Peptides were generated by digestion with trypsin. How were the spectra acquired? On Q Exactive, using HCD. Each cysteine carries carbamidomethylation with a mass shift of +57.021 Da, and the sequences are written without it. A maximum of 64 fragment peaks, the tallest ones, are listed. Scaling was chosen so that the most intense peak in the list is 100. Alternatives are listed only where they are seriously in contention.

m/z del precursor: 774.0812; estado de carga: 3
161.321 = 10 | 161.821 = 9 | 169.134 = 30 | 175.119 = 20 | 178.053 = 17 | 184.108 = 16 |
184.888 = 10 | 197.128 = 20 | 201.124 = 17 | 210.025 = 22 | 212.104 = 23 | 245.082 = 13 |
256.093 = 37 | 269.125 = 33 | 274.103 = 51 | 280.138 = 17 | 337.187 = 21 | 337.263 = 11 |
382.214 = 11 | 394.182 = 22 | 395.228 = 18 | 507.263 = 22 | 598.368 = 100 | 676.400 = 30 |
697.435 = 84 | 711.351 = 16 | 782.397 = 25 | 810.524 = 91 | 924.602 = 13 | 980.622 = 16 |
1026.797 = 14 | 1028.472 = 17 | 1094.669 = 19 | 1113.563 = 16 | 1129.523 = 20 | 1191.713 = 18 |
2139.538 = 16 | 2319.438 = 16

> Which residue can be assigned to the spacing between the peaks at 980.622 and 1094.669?
The spacing of 114.047 matches asparagine (N), whose residue mass is 114.043.

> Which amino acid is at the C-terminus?
R, arginine.

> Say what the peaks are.
y5 (598.368); y7 (810.524); y6 (697.435); int. PNG (269.125); int. VP-CO (169.134); b8 (782.397); int. PN (212.104); b5 (507.263); b4 (394.182); int. VP (197.128); y1 (175.119); b11 (1129.523); y10 (1094.669); y11 (1191.713); b3 (280.138); b10 (1028.472); y9 (980.622); int. PN-CO (184.108); b7 (711.351)

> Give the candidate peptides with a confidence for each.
{"AAHNIGFAMDTPNGLIVPVVQR": "99%"}

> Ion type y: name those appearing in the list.
y1, y5, y6, y7, y9, y10 and y11.

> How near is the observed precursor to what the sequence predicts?
m/z (calc) = 774.0792; error = +2.6 ppm.

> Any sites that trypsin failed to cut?
Zero missed sites.

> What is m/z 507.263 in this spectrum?
Peak m/z 507.263 -> b5: the first 5 residues (AAHNI), charge 1+.